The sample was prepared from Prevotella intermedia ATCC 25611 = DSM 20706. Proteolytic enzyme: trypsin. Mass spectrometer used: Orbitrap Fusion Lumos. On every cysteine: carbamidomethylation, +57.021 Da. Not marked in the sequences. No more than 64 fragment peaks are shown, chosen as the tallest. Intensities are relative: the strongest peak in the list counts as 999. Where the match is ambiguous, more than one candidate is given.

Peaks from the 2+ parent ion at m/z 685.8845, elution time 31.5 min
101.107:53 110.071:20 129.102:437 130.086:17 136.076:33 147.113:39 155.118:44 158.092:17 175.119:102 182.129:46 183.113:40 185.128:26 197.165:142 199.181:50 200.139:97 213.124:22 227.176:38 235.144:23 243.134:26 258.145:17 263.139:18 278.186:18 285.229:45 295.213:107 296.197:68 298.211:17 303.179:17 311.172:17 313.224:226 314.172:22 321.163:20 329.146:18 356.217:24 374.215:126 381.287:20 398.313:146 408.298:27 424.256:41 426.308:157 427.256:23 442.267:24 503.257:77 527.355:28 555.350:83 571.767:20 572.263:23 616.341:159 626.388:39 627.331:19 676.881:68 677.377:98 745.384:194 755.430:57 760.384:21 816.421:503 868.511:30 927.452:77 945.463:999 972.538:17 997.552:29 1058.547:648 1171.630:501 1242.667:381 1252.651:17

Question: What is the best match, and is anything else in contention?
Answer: KALIEAELEAQR, probability 99%

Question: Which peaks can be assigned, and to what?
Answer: y8 (945.463), y9 (1058.547), y7 (816.421), y10 (1171.630), y11 (1242.667), b3 (313.224), y6 (745.384), y5 (616.341), b4 (426.308), a4 (398.313), y3 (374.215), b3-H2O (295.213), y1 (175.119), precursor-NH3++ (677.377), b2 (200.139), b5 (555.350), y4 (503.257), y8-H2O (927.452), b3-NH3 (296.197), precursor-H2O++ (676.881), b7 (755.430), a1 (101.107), internal-LI-CO (199.181), b2-H2O (182.129), a3 (285.229), b2-NH3 (183.113), b6 (626.388), internal-LI (227.176), b8 (868.511), b9 (997.552), a5 (527.355), b4-H2O (408.298), internal-AL (185.128), internal-IE (243.134), internal-LIE (356.217), internal-ALIE (427.256), internal-IEA (314.172), internal-EAQ (329.146), internal-ALI (298.211), y2 (303.179), y1-NH3 (158.092)

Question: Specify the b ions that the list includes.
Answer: b2, b3, b4, b5, b6, b7, b8 and b9.